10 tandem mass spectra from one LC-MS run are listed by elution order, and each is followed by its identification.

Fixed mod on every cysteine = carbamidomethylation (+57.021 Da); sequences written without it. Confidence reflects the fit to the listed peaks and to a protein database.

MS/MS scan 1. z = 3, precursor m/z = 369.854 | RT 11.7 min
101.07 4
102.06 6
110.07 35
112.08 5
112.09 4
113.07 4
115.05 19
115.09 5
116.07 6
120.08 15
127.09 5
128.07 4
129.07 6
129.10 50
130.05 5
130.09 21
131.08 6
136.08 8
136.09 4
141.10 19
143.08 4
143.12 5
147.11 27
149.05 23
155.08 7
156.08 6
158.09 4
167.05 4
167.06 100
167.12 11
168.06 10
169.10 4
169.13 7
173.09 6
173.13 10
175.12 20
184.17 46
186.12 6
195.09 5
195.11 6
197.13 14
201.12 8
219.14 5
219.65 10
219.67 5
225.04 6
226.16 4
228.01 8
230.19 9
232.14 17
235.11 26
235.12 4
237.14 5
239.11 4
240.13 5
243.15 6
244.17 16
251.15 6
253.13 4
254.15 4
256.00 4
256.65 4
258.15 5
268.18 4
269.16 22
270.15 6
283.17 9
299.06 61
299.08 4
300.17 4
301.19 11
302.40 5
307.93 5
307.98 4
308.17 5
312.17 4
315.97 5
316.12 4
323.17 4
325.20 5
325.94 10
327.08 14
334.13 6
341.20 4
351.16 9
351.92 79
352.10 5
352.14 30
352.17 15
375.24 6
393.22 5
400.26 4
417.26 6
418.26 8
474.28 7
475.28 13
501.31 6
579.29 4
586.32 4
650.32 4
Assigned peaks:
147.11 y1 +K
393.22 y3 +M[+15.9949]V
579.29 y5 +DA
650.32 y6 +A
129.10 y1-H2O
130.09 y1-NH3
400.26 y4-CH4SO
586.32 y6-CH4SO
Suggested sequence: NTK[+114.0429]ADAM[+15.9949]VK (strong)
PTMs: a diglycine remnant of ubiquitin on K3 and oxidation on M7
Formula: C44H78N14O17S
Share of listed intensity explained: 11%
Source protein: Isoform 3 of Ninein (NIN, Q8N4C6-10)
Position in protein: 2051-2059

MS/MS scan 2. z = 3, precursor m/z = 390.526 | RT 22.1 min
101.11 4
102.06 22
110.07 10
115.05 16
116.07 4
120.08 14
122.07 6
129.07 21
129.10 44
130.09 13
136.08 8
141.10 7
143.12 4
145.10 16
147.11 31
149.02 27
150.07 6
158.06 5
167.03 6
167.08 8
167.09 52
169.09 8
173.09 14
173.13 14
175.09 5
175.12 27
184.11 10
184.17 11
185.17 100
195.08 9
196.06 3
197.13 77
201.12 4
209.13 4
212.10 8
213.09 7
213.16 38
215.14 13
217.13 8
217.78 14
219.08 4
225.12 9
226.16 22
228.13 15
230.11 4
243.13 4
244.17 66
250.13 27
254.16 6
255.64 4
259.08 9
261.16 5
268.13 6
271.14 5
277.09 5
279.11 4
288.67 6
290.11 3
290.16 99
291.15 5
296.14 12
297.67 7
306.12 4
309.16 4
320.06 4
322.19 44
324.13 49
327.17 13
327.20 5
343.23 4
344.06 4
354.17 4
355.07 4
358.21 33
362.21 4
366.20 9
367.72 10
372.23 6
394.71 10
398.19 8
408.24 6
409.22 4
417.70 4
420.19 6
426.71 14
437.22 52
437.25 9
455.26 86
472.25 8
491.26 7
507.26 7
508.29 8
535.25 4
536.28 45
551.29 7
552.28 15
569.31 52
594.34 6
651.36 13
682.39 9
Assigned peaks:
175.12 y1 +R
322.19 y2 +F
651.36 y4 +SK[+114.0429]
243.13 b2 +EI
225.12 b2-H2O
354.17 b3-H2O
102.06 a1
215.14 a2
120.08 imm(F)
Suggested sequence: EIEM[+15.9949]SK[+114.0429]FR (strong)
PTMs: oxidation on M4 and a diglycine remnant of ubiquitin on K6
Formula: C49H80N14O17S
Share of listed intensity explained: 9%
Source protein: Solute carrier family 4 member 11 (SLC4A11, Q8NBS3)
Position in protein: 614-621

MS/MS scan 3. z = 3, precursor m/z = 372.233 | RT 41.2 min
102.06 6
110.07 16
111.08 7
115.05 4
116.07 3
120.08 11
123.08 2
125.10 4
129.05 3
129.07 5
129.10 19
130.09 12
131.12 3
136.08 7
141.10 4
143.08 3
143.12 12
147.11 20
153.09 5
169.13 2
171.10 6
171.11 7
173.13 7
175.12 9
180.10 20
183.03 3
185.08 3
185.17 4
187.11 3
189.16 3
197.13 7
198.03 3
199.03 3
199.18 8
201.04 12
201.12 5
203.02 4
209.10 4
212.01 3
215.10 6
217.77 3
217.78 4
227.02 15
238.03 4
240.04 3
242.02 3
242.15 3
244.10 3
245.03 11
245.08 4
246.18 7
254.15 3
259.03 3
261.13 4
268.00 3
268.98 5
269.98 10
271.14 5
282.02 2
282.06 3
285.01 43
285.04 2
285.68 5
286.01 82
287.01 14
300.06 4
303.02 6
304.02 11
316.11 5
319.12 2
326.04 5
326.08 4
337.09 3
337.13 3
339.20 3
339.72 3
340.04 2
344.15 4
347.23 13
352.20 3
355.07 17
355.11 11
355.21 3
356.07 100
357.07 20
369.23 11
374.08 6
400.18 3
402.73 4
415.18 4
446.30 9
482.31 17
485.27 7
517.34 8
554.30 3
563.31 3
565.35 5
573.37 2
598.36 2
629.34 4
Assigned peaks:
147.11 y1 +K
246.18 y2 +V
347.23 y3 +T
446.30 y4 +V
517.34 y5 +A
485.27 b3 +IK[+114.0429]E
598.36 b4 +I
129.10 y1-H2O
130.09 y1-NH3
339.20 b2-NH3
102.06 imm(E)
Suggested sequence: IK[+114.0429]EIAVTVK (strong)
PTMs: a diglycine remnant of ubiquitin on K2
Formula: C50H91N13O15
Share of listed intensity explained: 13%
Source protein: T-complex protein 1 subunit eta (CCT7, Q99832)
Position in protein: 136-144
Probable second peptide in the scan: VDEAVAVLQAHHAK (4+), giving b2 215.10, b3 344.15, y3 355.21, b4 415.18, y5 563.31

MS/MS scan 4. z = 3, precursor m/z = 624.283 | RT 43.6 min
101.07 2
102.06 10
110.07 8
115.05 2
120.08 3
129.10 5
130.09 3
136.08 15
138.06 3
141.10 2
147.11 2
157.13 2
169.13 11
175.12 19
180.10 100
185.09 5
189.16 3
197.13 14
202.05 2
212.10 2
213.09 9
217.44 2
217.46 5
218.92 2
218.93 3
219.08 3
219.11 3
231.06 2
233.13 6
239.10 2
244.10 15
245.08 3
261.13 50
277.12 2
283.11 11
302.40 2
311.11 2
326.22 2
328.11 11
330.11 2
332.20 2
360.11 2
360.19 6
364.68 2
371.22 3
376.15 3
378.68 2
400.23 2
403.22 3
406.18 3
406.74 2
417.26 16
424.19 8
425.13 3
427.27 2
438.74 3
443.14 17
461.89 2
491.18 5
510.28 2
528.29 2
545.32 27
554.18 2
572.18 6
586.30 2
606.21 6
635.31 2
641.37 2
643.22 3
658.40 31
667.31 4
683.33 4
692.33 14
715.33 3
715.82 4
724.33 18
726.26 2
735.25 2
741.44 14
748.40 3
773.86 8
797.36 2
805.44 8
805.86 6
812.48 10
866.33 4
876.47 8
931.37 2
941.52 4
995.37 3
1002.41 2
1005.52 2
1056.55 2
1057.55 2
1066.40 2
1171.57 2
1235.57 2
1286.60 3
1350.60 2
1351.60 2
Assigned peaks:
175.12 y1 +R
417.26 y2 +K[+114.0429]
545.32 y3 +Q
658.40 y4 +L
805.44 y5 +M[+15.9949]
403.22 y5²⁺
876.47 y6 +A
438.74 y6²⁺
1005.52 y7 +E
1235.57 y9 +DD
1350.60 y10 +D
724.33 y11²⁺ +P
805.86 y12²⁺ +Y
261.13 b2 +LM[+15.9949]
424.19 b3 +Y
866.33 b7
995.37 b8 +E
1066.40 b9 +A
400.23 y2-NH3
528.29 y3-NH3
641.37 y4-NH3
741.44 y5-CH4SO
371.22 y5-CH4SO²⁺
812.48 y6-CH4SO
406.74 y6-CH4SO²⁺
941.52 y7-CH4SO
1056.55 y8-CH4SO
1171.57 y9-CH4SO
1286.60 y10-CH4SO
692.33 y11-CH4SO²⁺
715.33 y11-H2O²⁺
715.82 y11-NH3²⁺
773.86 y12-CH4SO²⁺
197.13 b2-CH4SO
360.19 b3-CH4SO
406.18 b3-H2O
931.37 b8-CH4SO
1002.41 b9-CH4SO
233.13 a2
328.11 PDD internal
360.11 DDE internal
376.15 YPD internal
443.14 PDDD internal
491.18 YPDD internal
572.18 PDDDE internal
643.22 PDDDEA internal
101.07 imm(Q)
102.06 imm(E)
136.08 imm(Y)
1057.55 y8-CH4SO+i
1351.60 y10+i
Suggested sequence: LM[+15.9949]YPDDDEAM[+15.9949]LQK[+114.0429]R (very strong)
PTMs: oxidation on M2, oxidation on M10 and a diglycine remnant of ubiquitin on K13
Formula: C77H123N21O29S2
Share of listed intensity explained: 60%
Source protein: Ankyrin repeat and LEM domain-containing protein 2 (ANKLE2, Q86XL3)
Position in protein: 382-395

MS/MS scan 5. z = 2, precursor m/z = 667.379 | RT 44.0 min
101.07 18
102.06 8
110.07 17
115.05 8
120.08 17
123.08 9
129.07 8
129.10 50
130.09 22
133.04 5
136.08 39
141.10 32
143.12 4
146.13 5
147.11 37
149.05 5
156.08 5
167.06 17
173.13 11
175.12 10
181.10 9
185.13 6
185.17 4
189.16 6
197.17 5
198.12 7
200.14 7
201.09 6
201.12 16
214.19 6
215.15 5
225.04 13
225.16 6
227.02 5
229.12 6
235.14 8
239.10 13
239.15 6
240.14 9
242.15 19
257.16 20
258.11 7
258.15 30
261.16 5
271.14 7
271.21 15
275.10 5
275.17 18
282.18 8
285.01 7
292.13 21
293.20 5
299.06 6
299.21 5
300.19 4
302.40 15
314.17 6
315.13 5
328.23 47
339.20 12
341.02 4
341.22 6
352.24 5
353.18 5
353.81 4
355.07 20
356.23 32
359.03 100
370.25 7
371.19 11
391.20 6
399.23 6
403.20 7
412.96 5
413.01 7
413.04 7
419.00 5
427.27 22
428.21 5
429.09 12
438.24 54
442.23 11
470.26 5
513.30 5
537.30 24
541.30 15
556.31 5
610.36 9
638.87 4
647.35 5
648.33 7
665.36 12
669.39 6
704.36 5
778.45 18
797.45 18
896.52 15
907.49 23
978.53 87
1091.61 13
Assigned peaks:
147.11 y1 +K
275.17 y2 +Q
438.24 y3 +Y
537.30 y4 +V
665.36 y5 +Q
778.45 y6 +L
907.49 y7 +E
978.53 y8 +A
1091.61 y9 +L
356.23 b2 +K[+114.0429]L
427.27 b3 +A
556.31 b4 +E
669.39 b5 +L
797.45 b6 +Q
399.23 b6²⁺
896.52 b7 +V
129.10 y1-H2O
130.09 y1-NH3
257.16 y2-H2O
258.15 y2-NH3
648.33 y5-NH3
339.20 b2-NH3
215.15 a1
328.23 a2
185.13 LA internal
201.09 AE internal
242.15 LQ internal
292.13 YQ internal
314.17 LAE internal
341.22 LQV internal
353.18 ELQ-H2O internal
371.19 ELQ internal
391.20 QVY internal
442.23 AELQ internal
470.26 ELQV internal
101.07 imm(Q)
102.06 imm(E)
136.08 imm(Y)
Suggested sequence: K[+114.0429]LAELQVYQK (very strong)
PTMs: a diglycine remnant of ubiquitin on K1
Formula: C60H100N16O18
Share of listed intensity explained: 55%
Source protein: Zinc finger FYVE domain-containing protein 26 (ZFYVE26, Q68DK2)
Position in protein: 1514-1523

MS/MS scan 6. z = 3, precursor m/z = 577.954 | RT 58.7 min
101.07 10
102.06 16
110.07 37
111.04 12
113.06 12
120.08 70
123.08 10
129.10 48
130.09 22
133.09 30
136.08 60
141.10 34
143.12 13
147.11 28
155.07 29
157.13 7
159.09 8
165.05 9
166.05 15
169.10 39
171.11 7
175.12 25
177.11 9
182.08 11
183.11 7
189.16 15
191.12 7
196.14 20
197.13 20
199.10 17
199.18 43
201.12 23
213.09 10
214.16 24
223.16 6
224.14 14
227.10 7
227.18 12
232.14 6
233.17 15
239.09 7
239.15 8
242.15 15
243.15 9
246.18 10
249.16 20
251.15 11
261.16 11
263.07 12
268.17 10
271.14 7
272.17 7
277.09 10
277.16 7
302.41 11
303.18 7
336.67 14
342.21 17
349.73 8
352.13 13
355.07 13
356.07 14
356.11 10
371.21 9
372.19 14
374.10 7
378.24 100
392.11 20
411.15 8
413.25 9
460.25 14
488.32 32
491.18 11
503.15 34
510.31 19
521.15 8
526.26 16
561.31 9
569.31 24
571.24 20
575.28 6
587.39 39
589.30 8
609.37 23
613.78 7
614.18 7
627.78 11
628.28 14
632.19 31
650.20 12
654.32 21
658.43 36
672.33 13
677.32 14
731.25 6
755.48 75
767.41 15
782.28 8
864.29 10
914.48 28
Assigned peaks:
147.11 y1 +K
246.18 y2 +V
488.32 y3 +K[+114.0429]
587.39 y4 +V
658.43 y5 +A
755.48 y6 +P
378.24 y6²⁺
521.15 b4
650.20 b5 +E
864.29 b7 +VD
129.10 y1-H2O
130.09 y1-NH3
356.11 b3-H2O
503.15 b4-H2O
632.19 b5-H2O
731.25 b6-H2O
102.06 a1
268.17 PAV internal
374.10 EDM[+15.9949]-H2O internal
392.11 EDM[+15.9949] internal
413.25 AVK[+114.0429] internal
491.18 DM[+15.9949]EV internal
510.31 PAVK[+114.0429] internal
609.37 PAVK[+114.0429]V internal
Suggested sequence: EEDM[+15.9949]EVDIPAVK[+114.0429]VK (very strong)
PTMs: oxidation on M4 and a diglycine remnant of ubiquitin on K12
Formula: C73H122N18O28S
Share of listed intensity explained: 34%
Source protein: DNA-directed RNA polymerase III subunit RPC4 (POLR3D, P05423)
Position in protein: 207-220

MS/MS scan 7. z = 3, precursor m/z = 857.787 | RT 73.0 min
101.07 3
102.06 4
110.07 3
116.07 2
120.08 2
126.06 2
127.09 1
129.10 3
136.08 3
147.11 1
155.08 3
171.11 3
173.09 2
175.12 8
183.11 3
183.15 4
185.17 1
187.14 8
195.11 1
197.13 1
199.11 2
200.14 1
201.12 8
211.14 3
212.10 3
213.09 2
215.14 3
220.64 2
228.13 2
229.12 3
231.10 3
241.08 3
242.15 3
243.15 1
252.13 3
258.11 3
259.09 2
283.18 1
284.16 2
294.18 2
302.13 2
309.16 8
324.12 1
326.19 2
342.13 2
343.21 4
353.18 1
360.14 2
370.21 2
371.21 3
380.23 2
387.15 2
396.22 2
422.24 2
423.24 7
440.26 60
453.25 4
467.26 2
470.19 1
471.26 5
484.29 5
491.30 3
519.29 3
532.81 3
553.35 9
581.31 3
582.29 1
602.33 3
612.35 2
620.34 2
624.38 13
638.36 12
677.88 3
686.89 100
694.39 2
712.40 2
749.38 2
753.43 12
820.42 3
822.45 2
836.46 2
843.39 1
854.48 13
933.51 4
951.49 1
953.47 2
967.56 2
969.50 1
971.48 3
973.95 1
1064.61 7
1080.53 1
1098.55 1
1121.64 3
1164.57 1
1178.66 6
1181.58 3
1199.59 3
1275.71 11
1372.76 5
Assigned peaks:
175.12 y1 +R
343.21 y3 +PA
440.26 y4 +P
220.64 y4²⁺
553.35 y5 +L
624.38 y6 +A
753.43 y7 +E
854.48 y8 +T
967.56 y9 +L
484.29 y9²⁺
1064.61 y10 +P
532.81 y10²⁺
1121.64 y11 +G
1178.66 y12 +G
1275.71 y13 +P
638.36 y13²⁺
1372.76 y14 +P
686.89 y14²⁺
229.12 b2 +EV
471.26 b3 +K[+114.0429]
712.40 b5 +QL
969.50 b7 +QE
1098.55 b8 +E
1199.59 b9 +T
326.19 y3-NH3
423.24 y4-NH3
677.88 y14-H2O²⁺
453.25 b3-H2O
581.31 b4-H2O
582.29 b4-NH3
694.39 b5-H2O
822.45 b6-H2O
951.49 b7-H2O
1080.53 b8-H2O
1181.58 b9-H2O
102.06 a1
201.12 a2
127.09 PG-CO internal
155.08 PG internal
171.11 TP-CO internal
183.15 PL-CO internal
187.14 LT-CO internal
195.11 PP internal
197.13 LT-H2O internal
199.11 TP internal
211.14 PL internal
212.10 PGG internal
213.09 ET-H2O internal
215.14 LT internal
231.10 ET internal
241.08 EE-H2O internal
242.15 QL internal
252.13 PPG internal
258.11 QE internal
259.09 EE internal
302.13 TEA internal
309.16 PPGG internal
342.13 EET-H2O internal
353.18 TPPG internal
360.14 EET internal
370.21 QLQ internal
371.21 K[+114.0429]Q internal
387.15 QEE internal
422.24 PGGPL internal
519.29 PPGGPL internal
612.35 K[+114.0429]QLQ internal
101.07 imm(Q)
Suggested sequence: EVK[+114.0429]QLQEETPPGGPLTEALPPAR (very strong)
PTMs: a diglycine remnant of ubiquitin on K3
Formula: C112H183N31O38
Share of listed intensity explained: 86%
Source protein: NADH dehydrogenase [ubiquinone] 1 beta subcomplex subunit 9 (NDUFB9, Q9Y6M9)
Position in protein: 136-158

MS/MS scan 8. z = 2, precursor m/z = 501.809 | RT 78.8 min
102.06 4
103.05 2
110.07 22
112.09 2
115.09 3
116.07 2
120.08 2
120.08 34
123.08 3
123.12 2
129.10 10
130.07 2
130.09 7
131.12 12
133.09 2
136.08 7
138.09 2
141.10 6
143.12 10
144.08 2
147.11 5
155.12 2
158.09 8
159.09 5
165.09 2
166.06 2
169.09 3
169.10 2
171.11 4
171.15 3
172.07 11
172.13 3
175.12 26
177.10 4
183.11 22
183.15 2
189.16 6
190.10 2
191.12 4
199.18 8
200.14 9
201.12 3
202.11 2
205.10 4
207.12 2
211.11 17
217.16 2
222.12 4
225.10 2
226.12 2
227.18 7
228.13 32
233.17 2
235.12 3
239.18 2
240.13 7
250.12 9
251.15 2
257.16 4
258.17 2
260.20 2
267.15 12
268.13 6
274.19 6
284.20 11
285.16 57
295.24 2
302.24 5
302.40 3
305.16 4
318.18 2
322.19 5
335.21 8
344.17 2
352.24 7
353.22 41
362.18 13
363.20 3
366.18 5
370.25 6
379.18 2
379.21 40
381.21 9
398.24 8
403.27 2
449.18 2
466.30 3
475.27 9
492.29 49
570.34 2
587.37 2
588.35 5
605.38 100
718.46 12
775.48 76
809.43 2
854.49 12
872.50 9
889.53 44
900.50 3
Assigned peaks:
175.12 y1 +R
322.19 y2 +F
379.21 y3 +G
492.29 y4 +L
605.38 y5 +L
718.46 y6 +I
775.48 y7 +G
889.53 y8 +N
228.13 b2 +IN
285.16 b3 +G
398.24 b4 +I
158.09 y1-NH3
305.16 y2-NH3
362.18 y3-NH3
475.27 y4-NH3
588.35 y5-NH3
872.50 y8-NH3
211.11 b2-NH3
267.15 b3-H2O
268.13 b3-NH3
381.21 b4-NH3
200.14 a2
257.16 a3
370.25 a4
143.12 GI-CO internal
144.08 NG-CO internal
171.11 GI internal
172.07 NG internal
177.10 GF-CO internal
199.18 IL-CO internal
205.10 GF internal
227.18 IL internal
284.20 GIL internal
318.18 LGF internal
112.09 imm(R-NH3)
120.08 imm(F)
Suggested sequence: INGILLGFR (very strong)
PTMs: none
Formula: C47H79N13O11
Share of listed intensity explained: 68%
Source protein: Protein sidekick-2 (SDK2, Q58EX2)
Position in protein: 1530-1538

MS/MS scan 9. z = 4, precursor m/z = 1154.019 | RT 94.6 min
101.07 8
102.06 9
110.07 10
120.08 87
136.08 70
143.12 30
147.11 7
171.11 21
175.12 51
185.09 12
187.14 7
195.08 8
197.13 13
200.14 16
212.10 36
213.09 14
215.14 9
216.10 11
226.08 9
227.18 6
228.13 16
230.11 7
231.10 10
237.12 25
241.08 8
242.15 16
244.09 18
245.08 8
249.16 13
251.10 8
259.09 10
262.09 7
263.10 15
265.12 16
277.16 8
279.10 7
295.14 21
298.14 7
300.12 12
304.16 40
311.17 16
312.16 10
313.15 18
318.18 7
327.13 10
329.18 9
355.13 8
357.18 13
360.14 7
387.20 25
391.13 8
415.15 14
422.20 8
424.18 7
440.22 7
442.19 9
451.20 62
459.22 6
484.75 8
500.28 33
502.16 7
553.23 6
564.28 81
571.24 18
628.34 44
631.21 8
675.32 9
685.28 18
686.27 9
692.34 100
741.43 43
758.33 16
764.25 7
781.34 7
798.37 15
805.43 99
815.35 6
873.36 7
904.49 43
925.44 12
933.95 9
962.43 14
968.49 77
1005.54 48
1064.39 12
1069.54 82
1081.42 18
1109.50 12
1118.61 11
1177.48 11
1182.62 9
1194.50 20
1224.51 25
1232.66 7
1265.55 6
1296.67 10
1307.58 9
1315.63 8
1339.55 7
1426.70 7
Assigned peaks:
175.12 y1 +R
304.16 y2 +E
451.20 y3 +M[+15.9949]
564.28 y4 +L
692.34 y5 +Q
805.43 y6 +L
968.49 y7 +Y
484.75 y7²⁺
1069.54 y8 +T
1182.62 y9 +L
1296.67 y10 +N
933.95 y15²⁺
171.11 b2 +GL
318.18 b3 +F
1081.42 b9
1194.50 b10 +I
1307.58 b11 +L
387.20 y3-CH4SO
500.28 y4-CH4SO
628.34 y5-CH4SO
675.32 y5-NH3
741.43 y6-CH4SO
904.49 y7-CH4SO
1005.54 y8-CH4SO
1232.66 y10-CH4SO
925.44 y15-NH3²⁺
1064.39 b9-NH3
1177.48 b10-NH3
143.12 a2
185.09 PS internal
187.14 LT-CO internal
197.13 LT-H2O internal
200.14 NL-CO internal
212.10 PN internal
213.09 DP internal
215.14 LT internal
216.10 NT internal
226.08 NE-H2O internal
227.18 IL internal
228.13 NL internal
231.10 TE internal
237.12 TY-CO internal
241.08 EE-H2O internal
242.15 LQ internal
244.09 NE internal
245.08 DE internal
249.16 YL-CO internal
259.09 EE internal
262.09 M[+15.9949]N internal
263.10 FD internal
265.12 TY internal
277.16 YL internal
295.14 PNT-H2O internal
300.12 DPS internal
311.17 NLT-H2O internal
313.15 PNT internal
327.13 DPN internal
329.18 NLT internal
357.18 NEI internal
360.14 TEE internal
391.13 EM[+15.9949]N internal
415.15 DPSD internal
442.19 PNTE internal
459.22 DTK[+114.0429] internal
571.24 PNTEE internal
685.28 PNTEEN internal
758.33 PSDDTK[+114.0429] internal
101.07 imm(Q)
102.06 imm(E)
120.08 imm(F)
136.08 imm(Y)
Suggested sequence: GLFDEEM[+15.9949]NEILTDPSDDTK[+114.0429]GFFDPNTEENLTYLQLM[+15.9949]ER (strong)
PTMs: oxidation on M7, a diglycine remnant of ubiquitin on K19 and oxidation on M36
Formula: C198H298N48O75S2
Share of listed intensity explained: 87%
Source protein: Plectin (PLEC, Q15149)
Position in protein: 4207-4244

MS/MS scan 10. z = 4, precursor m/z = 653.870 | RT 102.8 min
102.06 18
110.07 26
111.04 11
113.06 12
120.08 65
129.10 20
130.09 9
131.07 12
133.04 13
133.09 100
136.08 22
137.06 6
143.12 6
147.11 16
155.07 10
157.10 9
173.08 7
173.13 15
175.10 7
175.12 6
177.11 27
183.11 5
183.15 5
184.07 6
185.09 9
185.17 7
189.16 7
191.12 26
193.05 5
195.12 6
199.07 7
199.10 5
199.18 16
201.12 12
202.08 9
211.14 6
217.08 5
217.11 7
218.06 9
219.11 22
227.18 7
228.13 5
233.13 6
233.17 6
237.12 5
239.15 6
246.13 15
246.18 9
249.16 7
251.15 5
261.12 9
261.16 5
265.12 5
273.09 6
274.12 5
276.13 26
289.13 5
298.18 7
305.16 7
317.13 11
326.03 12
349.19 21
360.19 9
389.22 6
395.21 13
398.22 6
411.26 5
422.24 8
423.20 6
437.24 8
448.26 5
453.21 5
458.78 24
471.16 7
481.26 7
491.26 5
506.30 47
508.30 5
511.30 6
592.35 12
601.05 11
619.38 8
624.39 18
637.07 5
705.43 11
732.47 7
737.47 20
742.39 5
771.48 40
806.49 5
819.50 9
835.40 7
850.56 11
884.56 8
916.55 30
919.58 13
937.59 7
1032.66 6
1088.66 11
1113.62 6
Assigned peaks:
147.11 y1 +K
246.18 y2 +V
506.30 y4 +PY
619.38 y5 +L
732.47 y6 +L
819.50 y7 +S
916.55 y8 +P
458.78 y8²⁺
227.18 b2 +II
624.39 b5 +LHF
737.47 b6 +L
850.56 b7 +I
937.59 b8 +S
129.10 y1-H2O
130.09 y1-NH3
919.58 b8-H2O
1032.66 b9-H2O
199.18 a2
298.18 PSL internal
317.13 CGV internal
360.19 PYV internal
398.22 LHF internal
411.26 PSLL internal
511.30 ILHF internal
102.06 imm(E)
110.07 imm(H)
120.08 imm(F)
133.04 imm(C(cam))
136.08 imm(Y)
Suggested sequence: IILHFLISICGVNSEPSLLPYVK (very strong)
PTMs: only the fixed ones
Formula: C123H198N28O32S
Share of listed intensity explained: 38%
Source protein: Protein furry homolog-like (FRYL, O94915)
Position in protein: 1402-1424

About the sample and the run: organism=Homo sapiens. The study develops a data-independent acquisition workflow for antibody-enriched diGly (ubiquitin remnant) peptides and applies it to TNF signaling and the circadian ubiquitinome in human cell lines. Conditions of this sample: strain: U2OS; material: cells; treatment: MG132 (proteasome inhibitor); dose: 10 µM; time: 4 h; medium: DMEM with 10% fetal bovine serum; extract: diGly (K-ε-GG) antibody enrichment; fraction: pool P1. Peptides were generated by digestion with trypsin. Run on Q Exactive, fragmented with HCD.